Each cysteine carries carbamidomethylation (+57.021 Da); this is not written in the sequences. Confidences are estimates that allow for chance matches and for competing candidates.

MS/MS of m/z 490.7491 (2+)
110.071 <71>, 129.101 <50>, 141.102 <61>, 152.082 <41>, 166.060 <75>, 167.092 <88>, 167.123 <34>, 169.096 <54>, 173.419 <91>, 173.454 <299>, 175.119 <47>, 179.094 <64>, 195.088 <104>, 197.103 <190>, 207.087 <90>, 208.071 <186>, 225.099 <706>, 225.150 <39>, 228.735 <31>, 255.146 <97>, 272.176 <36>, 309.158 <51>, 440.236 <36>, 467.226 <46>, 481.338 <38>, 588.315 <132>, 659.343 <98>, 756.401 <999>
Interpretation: SHPASASAPR (0.99)
Monoisotopic mass: 979.4835 Da | Matched intensity: 67% | Bond coverage: 5 of 9 | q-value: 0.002 | Taxon: Mus musculus
Identified fragments: 756.401 y8, 225.099 b2, 197.103 a2, 588.315 y6, 659.343 y7, 255.146 y2-NH3, 207.087 b2-H2O, 110.071 immonium H, 141.102 int. PA-CO, 169.096 int. PA, 175.119 y1, 272.176 y2

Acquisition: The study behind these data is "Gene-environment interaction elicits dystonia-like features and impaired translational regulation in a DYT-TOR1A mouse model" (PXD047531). Sample: Mus musculus. Sample conditions: material: cerebral cortex; treatment: naive (no nerve injury); fraction: 5. The proteins had been digested by trypsin. Mass spectrometer: Orbitrap Fusion. Fragmentation method: HCD.